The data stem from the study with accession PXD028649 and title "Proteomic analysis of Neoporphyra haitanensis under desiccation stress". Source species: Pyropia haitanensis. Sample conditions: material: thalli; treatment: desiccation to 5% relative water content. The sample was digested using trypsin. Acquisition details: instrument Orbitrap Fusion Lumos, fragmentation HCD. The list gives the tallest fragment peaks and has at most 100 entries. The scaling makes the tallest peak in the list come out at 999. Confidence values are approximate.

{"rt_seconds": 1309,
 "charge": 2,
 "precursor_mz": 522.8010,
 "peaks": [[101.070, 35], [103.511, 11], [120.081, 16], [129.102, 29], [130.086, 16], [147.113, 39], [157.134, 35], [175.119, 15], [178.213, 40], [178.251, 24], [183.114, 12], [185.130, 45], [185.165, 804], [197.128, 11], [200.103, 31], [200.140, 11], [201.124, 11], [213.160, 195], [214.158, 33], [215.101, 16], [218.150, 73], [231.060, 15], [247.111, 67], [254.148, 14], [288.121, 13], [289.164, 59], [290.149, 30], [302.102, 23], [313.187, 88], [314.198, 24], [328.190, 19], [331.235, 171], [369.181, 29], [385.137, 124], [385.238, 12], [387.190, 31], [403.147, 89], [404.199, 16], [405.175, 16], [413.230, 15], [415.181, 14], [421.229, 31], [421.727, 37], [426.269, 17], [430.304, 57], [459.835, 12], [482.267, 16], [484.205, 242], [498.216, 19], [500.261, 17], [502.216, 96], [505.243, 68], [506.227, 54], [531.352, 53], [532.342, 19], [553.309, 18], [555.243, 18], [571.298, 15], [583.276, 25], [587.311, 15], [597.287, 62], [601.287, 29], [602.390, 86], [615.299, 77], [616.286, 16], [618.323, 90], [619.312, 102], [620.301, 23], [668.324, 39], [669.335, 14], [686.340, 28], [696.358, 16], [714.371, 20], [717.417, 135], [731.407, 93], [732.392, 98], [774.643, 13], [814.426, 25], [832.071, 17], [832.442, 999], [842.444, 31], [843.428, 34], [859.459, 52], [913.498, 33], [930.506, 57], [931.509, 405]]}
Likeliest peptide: IVDDATVLAK
Confidence in the match: 99%
Other contenders: n/a
Modified residues: none | Cleavages seen: 9 of 9 | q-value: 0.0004 | Source protein: Uncharacterized protein (I4F81_003864, A0ACC3BTS2)
Assigned peaks:
- y1, 147.11
- y2, 218.15
- y3, 331.24
- y4, 430.30
- y5, 531.35
- y6, 602.39
- y7, 717.42
- y8, 832.44
- y9, 931.51
- b2, 213.16
- b3, 328.19
- b6, 615.30
- b7, 714.37
- y1-H2O, 129.10
- y1-NH3, 130.09
- y2-H2O, 200.14
- y2-NH3, 201.12
- y8-H2O, 814.43
- y9-H2O, 913.50
- b6-H2O, 597.29
- b7-H2O, 696.36
- a2, 185.17
- int(VD), 215.10
- int(DD), 231.06
- int(DAT), 288.12
- int(DDA), 302.10
- int(DATV), 387.19
- int(DDAT), 403.15
Looks chimeric with: IAQILTDNR/2 at m/z 522.30, with y1 175.12, b2 185.13, y2 289.16, b3 313.19, b4 426.27, y5 618.32, y6 731.41, y8 930.51